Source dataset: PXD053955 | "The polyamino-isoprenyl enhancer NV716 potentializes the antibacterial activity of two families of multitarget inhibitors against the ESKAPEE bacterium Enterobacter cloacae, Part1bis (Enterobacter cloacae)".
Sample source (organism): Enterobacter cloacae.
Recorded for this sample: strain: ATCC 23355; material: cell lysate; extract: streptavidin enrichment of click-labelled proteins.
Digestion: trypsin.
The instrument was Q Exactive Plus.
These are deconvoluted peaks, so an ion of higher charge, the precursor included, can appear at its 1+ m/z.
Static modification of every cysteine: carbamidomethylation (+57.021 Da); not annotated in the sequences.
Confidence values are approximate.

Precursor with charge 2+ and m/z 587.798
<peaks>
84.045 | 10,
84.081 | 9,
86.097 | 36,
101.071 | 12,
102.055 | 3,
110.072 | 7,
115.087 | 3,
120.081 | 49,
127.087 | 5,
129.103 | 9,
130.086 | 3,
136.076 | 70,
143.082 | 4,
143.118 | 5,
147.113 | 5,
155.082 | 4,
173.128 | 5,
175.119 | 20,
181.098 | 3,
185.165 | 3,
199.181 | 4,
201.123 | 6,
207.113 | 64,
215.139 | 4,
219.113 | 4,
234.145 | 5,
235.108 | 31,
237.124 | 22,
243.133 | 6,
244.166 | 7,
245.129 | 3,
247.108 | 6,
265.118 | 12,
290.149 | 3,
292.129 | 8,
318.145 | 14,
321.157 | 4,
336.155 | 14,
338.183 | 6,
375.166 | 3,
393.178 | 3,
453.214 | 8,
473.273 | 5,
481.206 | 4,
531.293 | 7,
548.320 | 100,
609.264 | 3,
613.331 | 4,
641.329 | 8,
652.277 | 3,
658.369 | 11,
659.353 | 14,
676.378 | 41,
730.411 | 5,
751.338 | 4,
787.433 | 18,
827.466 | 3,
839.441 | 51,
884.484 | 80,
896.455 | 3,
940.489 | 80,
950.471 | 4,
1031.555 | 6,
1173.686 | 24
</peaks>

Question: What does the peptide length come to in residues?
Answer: Residues: 9.

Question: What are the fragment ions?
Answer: y1 +R 175.119; y2 +Y 338.183; y4 +PI 548.320; y5 +Q 676.378; y6 +Y 839.441; y7 +T 940.489; b2 +AY 235.108; b3 +T 336.155; y2-17 321.157; y4-17 531.293; y5-17 659.353; b3-18 318.145; b4-18 481.206; b5-18 609.264; a2 207.113; int. YT-28 237.124; int. YT-18 247.108; int. YT 265.118; int. YQ 292.129; int. TYQ-18 375.166; int. TYQ 393.178; Q-17 immonium 84.045; L/I immonium 86.097; Q immonium 101.071; Y immonium 136.076

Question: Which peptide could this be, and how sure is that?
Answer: AYTYQPIYR, probability 99%

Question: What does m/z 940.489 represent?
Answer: For m/z 940.489, the assignment is y7: the last 7 residues (TYQPIYR), charge 1+.

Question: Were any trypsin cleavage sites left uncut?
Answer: Zero.

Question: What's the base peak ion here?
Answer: The m/z 548.320 peak is y4, meaning the last 4 residues (PIYR), charge 1+.

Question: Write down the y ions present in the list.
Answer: y1, y2, y4, y5, y6 and y7.